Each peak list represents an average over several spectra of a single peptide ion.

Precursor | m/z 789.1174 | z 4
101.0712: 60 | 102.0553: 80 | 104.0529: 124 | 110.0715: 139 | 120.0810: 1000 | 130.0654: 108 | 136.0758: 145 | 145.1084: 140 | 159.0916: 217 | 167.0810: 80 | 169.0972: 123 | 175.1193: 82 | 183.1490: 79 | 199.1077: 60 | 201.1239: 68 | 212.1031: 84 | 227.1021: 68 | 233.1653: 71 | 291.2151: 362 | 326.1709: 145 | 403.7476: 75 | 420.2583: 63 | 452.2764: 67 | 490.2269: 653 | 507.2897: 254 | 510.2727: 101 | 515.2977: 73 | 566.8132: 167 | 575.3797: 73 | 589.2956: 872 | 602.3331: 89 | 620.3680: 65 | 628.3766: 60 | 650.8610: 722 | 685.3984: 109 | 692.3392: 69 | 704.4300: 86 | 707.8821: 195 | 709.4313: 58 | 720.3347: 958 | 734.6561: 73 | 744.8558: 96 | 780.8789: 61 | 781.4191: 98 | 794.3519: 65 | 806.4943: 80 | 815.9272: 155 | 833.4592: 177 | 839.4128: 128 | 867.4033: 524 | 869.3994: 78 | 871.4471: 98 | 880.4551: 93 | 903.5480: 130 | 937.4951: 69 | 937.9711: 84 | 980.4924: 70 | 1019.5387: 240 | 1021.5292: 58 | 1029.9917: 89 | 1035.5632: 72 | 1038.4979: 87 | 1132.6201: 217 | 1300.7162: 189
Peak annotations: y1 +K(+144.10) 291.2151, y3 +QR 575.3797, y5 +EE 833.4592, y6 +W 1019.5387, y6 2+ 510.2727, y7 +L 1132.6201, y7 2+ 566.8132, y8 2+ +A 602.3331, y9 +P 1300.7162, y9 2+ 650.8610, y10 2+ +N 707.8821, y11 2+ +F 781.4191, b3 +(+144.10)-TED 490.2269, b4 +V 589.2956, b5 +M 720.3347, b6 +F 867.4033, b7 +I 980.4924, y12-H3PO4 2+ 815.9272, y13-H3PO4 2+ 880.4551, y16-H3PO4 2+ 1038.4979, a5 692.3392, a6 839.4128, int PA 169.0972, int IS 201.1239, int NP 212.1031, Q immonium 101.0712, E immonium 102.0553, M immonium 104.0529, F immonium 120.0810, W immonium 159.0916, intact tag 145.1084
Putative peptide: (+144.10)-TEDVMFISDNES(+79.97)FNPALWEEQRK(+144.10)
Conf.: 0.95
Alternatives: none
PTMs: an iTRAQ 4-plex tag on the N-terminus, phosphorylation on S12 and an iTRAQ 4-plex tag on K23
Calculated mass: 3152.4406 Da
Share of listed intensity explained: 73%
Bond coverage: 14 of 22
Protein's organism: Mus musculus
Residues the ladder does not order: T1-D3, S8-S12, Q21-R22

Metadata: The sample under study is from Mus musculus. Fragmentation method: HCD.